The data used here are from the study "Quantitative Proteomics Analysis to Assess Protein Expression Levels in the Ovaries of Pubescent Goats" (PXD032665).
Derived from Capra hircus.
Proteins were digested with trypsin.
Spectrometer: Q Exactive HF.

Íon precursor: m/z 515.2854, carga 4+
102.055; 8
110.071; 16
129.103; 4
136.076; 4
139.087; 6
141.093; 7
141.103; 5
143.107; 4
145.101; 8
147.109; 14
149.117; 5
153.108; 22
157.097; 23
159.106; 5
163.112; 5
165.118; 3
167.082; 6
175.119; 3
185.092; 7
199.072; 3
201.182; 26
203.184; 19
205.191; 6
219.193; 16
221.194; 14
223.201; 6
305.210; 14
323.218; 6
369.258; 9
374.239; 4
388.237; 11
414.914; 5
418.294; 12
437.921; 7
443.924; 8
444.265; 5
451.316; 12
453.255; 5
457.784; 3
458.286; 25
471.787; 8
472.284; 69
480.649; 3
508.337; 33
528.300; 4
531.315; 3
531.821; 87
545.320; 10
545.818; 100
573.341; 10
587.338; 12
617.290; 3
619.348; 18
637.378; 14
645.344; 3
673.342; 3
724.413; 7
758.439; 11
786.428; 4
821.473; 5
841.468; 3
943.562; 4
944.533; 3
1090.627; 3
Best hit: (+304.21)-LSNRPAFM(+15.99)PSEGK(+304.21)
Probability correct: 0.50
Competing matches: (+304.21)-ISNRPAFM(+15.99)PSEGK(+304.21) (0.50)
Measured neutral mass: 2057.112 Da
Annotation, taking the likeliest candidate:
102.055; 8 imm. E
110.071; 16 none
129.103; 4 none
136.076; 4 none
139.087; 6 none
141.093; 7 none
141.103; 5 none
143.107; 4 none
145.101; 8 none
147.109; 14 none
149.117; 5 none
153.108; 22 none
157.097; 23 none
159.106; 5 none
163.112; 5 none
165.118; 3 none
167.082; 6 none
175.119; 3 none
185.092; 7 none
199.072; 3 none
201.182; 26 none
203.184; 19 none
205.191; 6 none
219.193; 16 none
221.194; 14 none
223.201; 6 none
305.210; 14 whole tag
323.218; 6 none
369.258; 9 none
374.239; 4 none
388.237; 11 b4++
414.914; 5 none
418.294; 12 b1
437.921; 7 none
443.924; 8 none
444.265; 5 none
451.316; 12 y1
453.255; 5 none
457.784; 3 none
458.286; 25 none
471.787; 8 none
472.284; 69 b6++
480.649; 3 none
508.337; 33 y2
528.300; 4 none
531.315; 3 none
531.821; 87 none
545.320; 10 none
545.818; 100 b7++
573.341; 10 none
587.338; 12 none
617.290; 3 none
619.348; 18 none
637.378; 14 y3
645.344; 3 none
673.342; 3 none
724.413; 7 y4
758.439; 11 b4-NH3
786.428; 4 none
821.473; 5 y5
841.468; 3 none
943.562; 4 b6
944.533; 3 none
1090.627; 3 b7